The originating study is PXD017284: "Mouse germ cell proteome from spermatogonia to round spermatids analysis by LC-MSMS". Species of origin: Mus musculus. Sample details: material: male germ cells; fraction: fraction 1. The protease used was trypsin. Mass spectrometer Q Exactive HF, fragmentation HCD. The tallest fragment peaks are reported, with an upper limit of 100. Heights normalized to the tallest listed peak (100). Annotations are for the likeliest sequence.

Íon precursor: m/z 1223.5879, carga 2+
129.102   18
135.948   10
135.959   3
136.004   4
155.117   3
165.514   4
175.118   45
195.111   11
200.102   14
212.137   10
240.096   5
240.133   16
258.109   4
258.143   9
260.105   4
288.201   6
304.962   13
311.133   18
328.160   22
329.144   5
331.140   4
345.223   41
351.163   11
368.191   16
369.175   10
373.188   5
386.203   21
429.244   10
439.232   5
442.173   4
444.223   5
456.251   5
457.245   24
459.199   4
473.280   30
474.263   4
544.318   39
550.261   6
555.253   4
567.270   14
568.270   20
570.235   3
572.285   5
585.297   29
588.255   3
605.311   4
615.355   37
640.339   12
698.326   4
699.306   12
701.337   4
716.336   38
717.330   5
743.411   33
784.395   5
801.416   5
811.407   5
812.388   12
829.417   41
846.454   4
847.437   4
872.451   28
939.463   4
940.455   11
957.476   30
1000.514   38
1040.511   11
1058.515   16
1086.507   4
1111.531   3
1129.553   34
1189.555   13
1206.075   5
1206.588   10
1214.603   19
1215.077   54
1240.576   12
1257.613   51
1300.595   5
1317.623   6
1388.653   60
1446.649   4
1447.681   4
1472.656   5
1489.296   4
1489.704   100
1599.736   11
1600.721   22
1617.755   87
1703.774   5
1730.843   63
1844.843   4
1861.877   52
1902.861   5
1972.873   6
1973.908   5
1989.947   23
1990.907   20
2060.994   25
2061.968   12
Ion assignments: y1 175.118 | y2 288.201 | y3 345.223 | y4 473.280 | y5 544.318 | y6 615.355 | y7 743.411 | y8 872.451 | y9 1000.514 | y10 1129.553 | y11 1257.613 | y12 1388.653 | y13 1489.704 | y14 1617.755 | y15 1730.843 | y16 1861.877 | y17 1989.947 | y18 2060.994 | b2 258.143 | b3 386.203 | b4 457.245 | b5 585.297 | b6 716.336 | b7 829.417 | b8 957.476 | b9 1058.515 | b10 1189.555 | b11 1317.623 | b12 1446.649 | b14 1703.774 | b16 1902.861 | b17 1973.908 | y4-NH3 456.251 | y10-H2O 1111.531 | y11-NH3 1240.576 | y13-NH3 1472.656 | y14-H2O 1599.736 | y14-NH3 1600.721 | y16-NH3 1844.843 | y19-NH3++ 1086.507 | b2-H2O 240.133 | b3-H2O 368.191 | b3-NH3 369.175 | b4-H2O 439.232 | b5-NH3 568.270 | b6-H2O 698.326 | b6-NH3 699.306 | b7-H2O 811.407 | b7-NH3 812.388 | b8-H2O 939.463 | b8-NH3 940.455 | b9-H2O 1040.511 | b11-NH3 1300.595 | a4 429.244 | prec-NH3++ 1215.077 | int(QA) 200.102 | int(EQ-H2O) 240.096 | int(EQ) 258.109 | int(QM) 260.105 | int(EQA-H2O) 311.133 | int(QAQ) 328.160 | int(EQA) 329.144 | int(AQM) 331.140 | int(QML) 373.188 | int(AQML) 444.223 | int(QAQM) 459.199
Best hit: KEQAQMLQTMQEQEQAAQGLR - 0.99
Mods: none; Chemical formula: C99H168N32O36S2; Theoretical neutral mass: 2445.1740 Da; Share of listed intensity explained: 85%; Protein match: Nuclear mitotic apparatus protein 1 (Numa1, E9Q7G0); Protein positions: 524-544; Protein's organism: Mus musculus; Neutral mass: 2445.161 Da